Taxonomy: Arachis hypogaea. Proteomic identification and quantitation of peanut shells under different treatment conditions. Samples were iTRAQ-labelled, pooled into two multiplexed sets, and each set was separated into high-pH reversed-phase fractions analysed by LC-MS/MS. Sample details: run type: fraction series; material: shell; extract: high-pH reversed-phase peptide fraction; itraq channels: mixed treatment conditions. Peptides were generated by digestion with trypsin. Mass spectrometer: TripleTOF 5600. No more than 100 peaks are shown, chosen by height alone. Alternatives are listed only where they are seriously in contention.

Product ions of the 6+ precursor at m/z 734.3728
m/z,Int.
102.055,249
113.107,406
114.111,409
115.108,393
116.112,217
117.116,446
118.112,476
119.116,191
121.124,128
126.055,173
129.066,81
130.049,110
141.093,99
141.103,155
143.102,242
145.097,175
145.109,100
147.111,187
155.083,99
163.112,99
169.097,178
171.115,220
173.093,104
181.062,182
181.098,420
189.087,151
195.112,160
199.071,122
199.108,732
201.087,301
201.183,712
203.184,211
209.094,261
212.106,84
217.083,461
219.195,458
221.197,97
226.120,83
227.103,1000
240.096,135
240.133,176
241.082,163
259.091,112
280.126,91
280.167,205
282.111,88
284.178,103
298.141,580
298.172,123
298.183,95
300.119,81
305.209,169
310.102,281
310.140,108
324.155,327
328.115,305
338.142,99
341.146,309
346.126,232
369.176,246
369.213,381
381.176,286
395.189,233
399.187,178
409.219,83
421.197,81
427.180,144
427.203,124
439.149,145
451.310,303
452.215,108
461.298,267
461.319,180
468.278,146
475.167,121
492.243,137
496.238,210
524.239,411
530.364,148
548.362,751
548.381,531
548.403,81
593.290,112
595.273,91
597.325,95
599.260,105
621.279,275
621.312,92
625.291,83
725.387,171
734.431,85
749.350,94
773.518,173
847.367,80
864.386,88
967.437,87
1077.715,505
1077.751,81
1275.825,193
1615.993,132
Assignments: y2 (548.362), y4 (1077.715), reporter ion (118.112), b2 (217.083), reporter ion (117.116), reporter ion (114.111), reporter ion (113.107), reporter ion (115.108), b3-H2O (328.115), y1 (451.310), a1 (102.055), b3 (346.126), reporter ion (116.112), y6 (1275.825), reporter ion (119.116), a2 (189.087), y2-H2O (530.364), y9 (1615.993), b2-H2O (199.071), b4 (475.167), b1 (130.049)
Sequence: [+42.0106]-SSEEPTVAVEQPAAEPEATAEPPPEAEPENPTPK[+304.2054]PK[+304.2054]
ID confidence: fairly high, 90%
Not ruled out: none
PTMs: acetylation on the N-terminus, an iTRAQ 8-plex tag on K34 and an iTRAQ 8-plex tag on K36; Formula: C178[13C]14H302N46[15N]2O69; Monoisotopic mass: 4400.2009 Da; Mass error: -1.8 ppm; Bonds covered: 9 of 35; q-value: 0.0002; Precursor neutral mass: 4400.193 Da; Order taken from the database: P5-E27, P28-N30, P31-T32, P33-K34